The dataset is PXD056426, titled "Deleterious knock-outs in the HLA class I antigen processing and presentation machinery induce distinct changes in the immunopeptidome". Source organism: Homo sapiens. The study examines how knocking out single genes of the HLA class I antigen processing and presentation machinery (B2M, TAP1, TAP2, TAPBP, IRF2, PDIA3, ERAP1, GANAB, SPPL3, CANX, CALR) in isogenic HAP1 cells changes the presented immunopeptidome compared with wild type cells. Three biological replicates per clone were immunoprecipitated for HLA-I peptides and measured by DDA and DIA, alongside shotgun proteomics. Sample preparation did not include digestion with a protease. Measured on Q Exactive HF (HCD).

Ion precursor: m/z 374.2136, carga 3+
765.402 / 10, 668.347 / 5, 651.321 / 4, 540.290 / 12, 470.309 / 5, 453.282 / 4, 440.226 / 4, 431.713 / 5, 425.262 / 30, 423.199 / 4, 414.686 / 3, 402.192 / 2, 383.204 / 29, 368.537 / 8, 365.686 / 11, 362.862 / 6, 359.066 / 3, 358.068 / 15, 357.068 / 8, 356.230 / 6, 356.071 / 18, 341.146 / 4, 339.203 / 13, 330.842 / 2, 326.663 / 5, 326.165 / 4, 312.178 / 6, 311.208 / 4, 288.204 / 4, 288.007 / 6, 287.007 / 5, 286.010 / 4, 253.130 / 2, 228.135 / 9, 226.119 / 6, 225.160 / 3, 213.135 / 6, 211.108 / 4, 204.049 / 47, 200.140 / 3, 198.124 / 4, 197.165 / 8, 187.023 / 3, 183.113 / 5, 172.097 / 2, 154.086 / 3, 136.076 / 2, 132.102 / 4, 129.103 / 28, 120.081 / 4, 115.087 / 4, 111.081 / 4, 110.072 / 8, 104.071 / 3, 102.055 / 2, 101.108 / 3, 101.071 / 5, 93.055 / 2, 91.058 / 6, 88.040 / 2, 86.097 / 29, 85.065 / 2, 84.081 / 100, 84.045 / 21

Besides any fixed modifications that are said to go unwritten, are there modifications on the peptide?
None to report.

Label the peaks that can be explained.
imm Q-NH3: 84.045
imm K-NH3: 84.081
imm L/I: 86.097
imm D: 88.040
imm Q: 101.071
a1: 101.108
imm H: 110.072
y1: 132.102
y3²⁺: 213.135
b2-NH3: 225.160
y2: 288.204
y5-NH3²⁺: 326.165
b3-NH3: 339.203
internal-PQD: 341.146
b3: 356.230
precursor-NH3³⁺: 368.537
y6²⁺: 383.204
y3: 425.262
y7-NH3²⁺: 431.713
y7²⁺: 440.226
b4: 453.282
y4: 540.290
y5-NH3: 651.321
y5: 668.347
y6: 765.402

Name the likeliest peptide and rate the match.
KLNPQDHRL
Reliability: 0.99
Not ruled out: none

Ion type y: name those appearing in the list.
y1, y2, y3, y4, y5, y6 and y7.